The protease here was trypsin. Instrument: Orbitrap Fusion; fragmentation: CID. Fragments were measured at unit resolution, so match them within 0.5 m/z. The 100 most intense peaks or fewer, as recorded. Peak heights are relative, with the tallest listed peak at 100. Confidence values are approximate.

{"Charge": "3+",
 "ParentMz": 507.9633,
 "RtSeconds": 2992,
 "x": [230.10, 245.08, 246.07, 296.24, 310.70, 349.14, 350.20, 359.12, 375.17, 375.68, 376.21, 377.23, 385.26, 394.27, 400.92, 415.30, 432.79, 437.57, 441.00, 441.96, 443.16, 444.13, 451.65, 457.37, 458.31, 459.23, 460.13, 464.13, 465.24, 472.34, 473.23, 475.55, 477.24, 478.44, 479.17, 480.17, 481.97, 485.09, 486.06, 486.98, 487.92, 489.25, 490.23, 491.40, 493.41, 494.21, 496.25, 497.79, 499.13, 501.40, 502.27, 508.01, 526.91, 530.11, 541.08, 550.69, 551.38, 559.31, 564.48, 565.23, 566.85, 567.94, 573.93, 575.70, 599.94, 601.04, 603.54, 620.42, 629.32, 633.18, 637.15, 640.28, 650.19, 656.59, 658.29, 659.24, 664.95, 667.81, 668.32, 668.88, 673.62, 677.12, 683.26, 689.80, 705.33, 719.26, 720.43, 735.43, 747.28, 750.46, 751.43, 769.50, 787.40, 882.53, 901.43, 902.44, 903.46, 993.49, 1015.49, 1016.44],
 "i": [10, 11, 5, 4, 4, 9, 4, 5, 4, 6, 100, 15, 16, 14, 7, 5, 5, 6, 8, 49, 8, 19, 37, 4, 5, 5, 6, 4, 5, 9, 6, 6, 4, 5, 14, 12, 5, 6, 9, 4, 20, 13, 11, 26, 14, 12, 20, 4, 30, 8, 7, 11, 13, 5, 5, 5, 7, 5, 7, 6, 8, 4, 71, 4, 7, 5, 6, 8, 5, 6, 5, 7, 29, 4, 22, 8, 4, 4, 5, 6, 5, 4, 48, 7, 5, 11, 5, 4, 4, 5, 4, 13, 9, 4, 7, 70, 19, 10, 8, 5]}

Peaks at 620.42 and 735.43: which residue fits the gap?
Gap of 115.01 observed, consistent with residue mass 115.03 for aspartate (D).

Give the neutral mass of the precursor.
(m/z − 1.00728) × 3 = 1520.868 Da.

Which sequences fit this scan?
#1 [TMT6plex]-EVTVEDLMK[TMT6plex] | 0.99

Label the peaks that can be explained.
376.21 y1; 377.23 y1 isotope; 385.26 b5-H2O²⁺; 394.27 b5²⁺; 451.65 b6²⁺; 458.31 b2; 489.25 y2-H2O; 559.31 b3; 573.93 b8²⁺; 620.42 y3; 658.29 b4; 659.24 b4 isotope; 735.43 y4; 787.40 b5; 902.44 b6; 903.46 b6 isotope; 1015.49 b7; 1016.44 b7 isotope